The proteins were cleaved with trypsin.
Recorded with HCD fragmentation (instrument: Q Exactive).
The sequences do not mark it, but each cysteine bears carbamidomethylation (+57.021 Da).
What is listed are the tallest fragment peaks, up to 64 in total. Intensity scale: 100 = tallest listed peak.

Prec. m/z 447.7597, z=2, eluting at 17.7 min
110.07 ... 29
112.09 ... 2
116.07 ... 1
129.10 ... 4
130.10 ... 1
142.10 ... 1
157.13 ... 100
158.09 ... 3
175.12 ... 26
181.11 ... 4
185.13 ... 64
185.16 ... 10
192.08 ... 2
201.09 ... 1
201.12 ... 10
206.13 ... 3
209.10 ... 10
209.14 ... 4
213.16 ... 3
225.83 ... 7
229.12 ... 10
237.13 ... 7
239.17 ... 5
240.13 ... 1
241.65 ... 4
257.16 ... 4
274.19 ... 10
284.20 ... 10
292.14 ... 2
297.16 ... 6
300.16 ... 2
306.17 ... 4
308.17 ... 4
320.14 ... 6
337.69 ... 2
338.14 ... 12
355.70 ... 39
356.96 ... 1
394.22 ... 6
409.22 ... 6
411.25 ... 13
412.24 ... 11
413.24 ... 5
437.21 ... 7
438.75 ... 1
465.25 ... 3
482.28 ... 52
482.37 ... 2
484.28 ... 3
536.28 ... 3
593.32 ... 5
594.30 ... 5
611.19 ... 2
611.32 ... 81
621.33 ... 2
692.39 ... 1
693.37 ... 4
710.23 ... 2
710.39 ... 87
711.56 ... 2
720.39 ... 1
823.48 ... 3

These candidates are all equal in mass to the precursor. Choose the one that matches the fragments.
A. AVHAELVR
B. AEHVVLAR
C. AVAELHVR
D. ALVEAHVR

Selected: D, ALVEAHVR.

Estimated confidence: high
Matched peaks: {"y1": 175.12, "y2": 274.19, "y3": 411.25, "y4": 482.28, "y4(2+)": 241.65, "y5": 611.32, "y5(2+)": 306.17, "y6": 710.39, "y6(2+)": 355.70, "y7": 823.48, "y7(2+)": 412.24, "b2": 185.13, "b3": 284.20, "b4": 413.24, "b5": 484.28, "b6": 621.33, "y1-17": 158.09, "y2-17": 257.16, "y3-17": 394.22, "y4-17": 465.25, "y5-18": 593.32, "y5-17": 594.30, "y5-18(2+)": 297.16, "y6-18": 692.39, "y6-17": 693.37, "a2": 157.13, "prec-18(2+)": 438.75, "internal AH-28": 181.11, "internal EA": 201.09, "internal VE-28": 201.12, "internal AH": 209.10, "internal HV-28": 209.14, "internal LV": 213.16, "internal VE": 229.12, "internal HV": 237.13, "internal VEA": 300.16, "internal AHV": 308.17, "internal EAH-18": 320.14, "internal EAH": 338.14, "internal VEAH": 437.21, "immonium H": 110.07, "immonium R-17": 112.09}